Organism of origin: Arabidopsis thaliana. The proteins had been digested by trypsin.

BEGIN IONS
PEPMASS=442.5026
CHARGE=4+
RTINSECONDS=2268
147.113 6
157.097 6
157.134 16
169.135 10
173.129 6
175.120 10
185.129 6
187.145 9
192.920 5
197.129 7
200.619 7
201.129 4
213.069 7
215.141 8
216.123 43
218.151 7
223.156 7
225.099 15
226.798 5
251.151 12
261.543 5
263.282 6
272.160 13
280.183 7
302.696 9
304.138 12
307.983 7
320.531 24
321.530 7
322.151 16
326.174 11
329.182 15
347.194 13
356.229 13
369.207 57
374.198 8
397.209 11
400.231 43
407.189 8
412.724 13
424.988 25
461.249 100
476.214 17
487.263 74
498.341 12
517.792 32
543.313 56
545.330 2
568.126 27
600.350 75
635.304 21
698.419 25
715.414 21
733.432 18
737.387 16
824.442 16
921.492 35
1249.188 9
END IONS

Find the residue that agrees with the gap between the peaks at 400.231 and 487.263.
It works out to 87.032, which fits serine (S) (residue mass 87.032).

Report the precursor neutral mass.
1765.981 Da. Working: subtract the proton mass 1.00728 from the m/z, then multiply by 4.

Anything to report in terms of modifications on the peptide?
No, none.

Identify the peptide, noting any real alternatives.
{"IKGGIYTLPSHLSPGAR": "99%"}

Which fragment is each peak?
[(175.120, "y1"), (187.145, "int. TL-CO"), (197.129, "int. TL-H2O"), (200.619, "y4++"), (215.141, "int. TL"), (223.156, "int. HL-CO"), (225.099, "int. SH"), (251.151, "int. HL"), (322.151, "int. PSH"), (356.229, "b4"), (369.207, "y7++"), (400.231, "y4"), (412.724, "y8++"), (461.249, "y9++"), (487.263, "y5"), (517.792, "y10++"), (600.350, "y6"), (715.414, "b7-H2O"), (733.432, "b7"), (824.442, "y8"), (921.492, "y9")]

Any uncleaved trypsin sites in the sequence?
1 (after K2).

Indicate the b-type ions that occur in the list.
b4 and b7.

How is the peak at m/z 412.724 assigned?
Peak at m/z 412.724, assigned y8++: the last 8 residues (SHLSPGAR), charge 2+.